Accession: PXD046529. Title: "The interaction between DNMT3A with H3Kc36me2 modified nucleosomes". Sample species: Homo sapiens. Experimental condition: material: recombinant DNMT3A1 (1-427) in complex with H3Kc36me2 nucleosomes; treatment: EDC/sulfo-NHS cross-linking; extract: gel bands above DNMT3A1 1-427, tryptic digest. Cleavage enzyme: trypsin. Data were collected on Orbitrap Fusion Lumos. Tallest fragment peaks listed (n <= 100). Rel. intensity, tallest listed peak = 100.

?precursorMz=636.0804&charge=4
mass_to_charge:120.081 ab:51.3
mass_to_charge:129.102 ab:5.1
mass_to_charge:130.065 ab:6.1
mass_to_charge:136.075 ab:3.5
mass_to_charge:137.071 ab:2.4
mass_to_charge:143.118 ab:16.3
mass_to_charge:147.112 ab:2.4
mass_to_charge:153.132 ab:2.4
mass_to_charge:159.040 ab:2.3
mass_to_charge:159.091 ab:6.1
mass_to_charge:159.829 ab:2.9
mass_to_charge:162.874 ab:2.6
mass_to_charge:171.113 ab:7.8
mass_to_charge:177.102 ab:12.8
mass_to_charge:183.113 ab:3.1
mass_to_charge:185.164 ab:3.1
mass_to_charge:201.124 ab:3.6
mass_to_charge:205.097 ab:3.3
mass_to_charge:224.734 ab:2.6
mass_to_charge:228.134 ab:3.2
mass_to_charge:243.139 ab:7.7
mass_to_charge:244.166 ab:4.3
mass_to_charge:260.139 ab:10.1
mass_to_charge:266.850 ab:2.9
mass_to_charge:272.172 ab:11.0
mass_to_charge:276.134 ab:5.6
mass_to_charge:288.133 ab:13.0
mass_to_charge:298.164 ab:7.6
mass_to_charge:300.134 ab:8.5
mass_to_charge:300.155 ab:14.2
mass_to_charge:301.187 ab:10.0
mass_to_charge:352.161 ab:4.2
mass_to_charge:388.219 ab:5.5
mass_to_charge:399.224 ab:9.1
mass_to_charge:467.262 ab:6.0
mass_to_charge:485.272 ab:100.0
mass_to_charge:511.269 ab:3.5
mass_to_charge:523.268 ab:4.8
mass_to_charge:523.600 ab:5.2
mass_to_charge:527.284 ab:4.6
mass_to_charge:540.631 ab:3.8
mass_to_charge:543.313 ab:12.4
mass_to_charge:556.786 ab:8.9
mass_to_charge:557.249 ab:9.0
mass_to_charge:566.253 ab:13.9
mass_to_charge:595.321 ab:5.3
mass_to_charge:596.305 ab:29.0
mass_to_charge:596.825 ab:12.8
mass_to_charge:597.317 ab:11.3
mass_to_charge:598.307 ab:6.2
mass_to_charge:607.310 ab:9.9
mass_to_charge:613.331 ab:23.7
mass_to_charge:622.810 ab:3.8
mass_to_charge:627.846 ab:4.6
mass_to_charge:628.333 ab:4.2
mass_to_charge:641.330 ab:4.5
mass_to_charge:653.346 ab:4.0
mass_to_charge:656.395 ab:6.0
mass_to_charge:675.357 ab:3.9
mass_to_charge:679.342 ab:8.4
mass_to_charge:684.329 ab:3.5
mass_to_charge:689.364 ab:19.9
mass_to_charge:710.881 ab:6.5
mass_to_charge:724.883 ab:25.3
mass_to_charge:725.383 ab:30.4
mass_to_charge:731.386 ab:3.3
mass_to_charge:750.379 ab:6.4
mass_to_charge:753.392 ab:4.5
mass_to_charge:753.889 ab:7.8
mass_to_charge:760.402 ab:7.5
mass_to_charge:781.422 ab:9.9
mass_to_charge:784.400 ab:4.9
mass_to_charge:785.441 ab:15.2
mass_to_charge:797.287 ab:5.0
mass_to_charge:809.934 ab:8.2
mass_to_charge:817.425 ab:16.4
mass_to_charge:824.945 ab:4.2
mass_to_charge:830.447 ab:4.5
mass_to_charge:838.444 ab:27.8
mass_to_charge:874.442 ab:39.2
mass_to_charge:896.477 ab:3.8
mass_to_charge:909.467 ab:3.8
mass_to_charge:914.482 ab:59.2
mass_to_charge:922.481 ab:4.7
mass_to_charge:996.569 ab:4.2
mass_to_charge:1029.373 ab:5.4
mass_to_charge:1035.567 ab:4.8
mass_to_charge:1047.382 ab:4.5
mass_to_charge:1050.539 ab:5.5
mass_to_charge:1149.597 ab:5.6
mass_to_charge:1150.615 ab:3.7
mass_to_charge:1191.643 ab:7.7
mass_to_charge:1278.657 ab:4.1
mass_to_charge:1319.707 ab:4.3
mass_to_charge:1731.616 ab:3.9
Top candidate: AVEVQNK(ac)PM(ox)IEWALGGFQPSGPK
Match probability: 0.80
Could also be: AVEVQNK(ac)PMIEW(ox)ALGGFQPSGPK 0.05; other 0.15
Source protein: DNA (cytosine-5)-methyltransferase 3A (DNMT3A, Q9Y6K1)
Precursor neutral mass: 2540.292 Da
Annotation for the first candidate: 485.272 (y5) | 120.081 (imm F) | 874.442 (y9) | 596.305 (y6-NH3) | 613.331 (y6) | 817.425 (y8) | 143.118 (a2) | 300.155 (b3) | 177.102 (internal GF-CO) | 301.187 (y3) | 399.224 (b4) | 171.113 (b2) | 243.139 (y5^2) | 298.164 (y6-H2O^2) | 760.402 (y7) | 159.091 (imm W) | 467.262 (y5-H2O) | 276.134 (internal FQ) | 388.219 (y4) | 595.321 (y6-H2O) | 129.102 (y1-H2O) | 527.284 (b5) | 641.330 (b6) | 244.166 (y2) | 205.097 (internal GF) | 228.134 (internal VQ) | 147.112 (y1)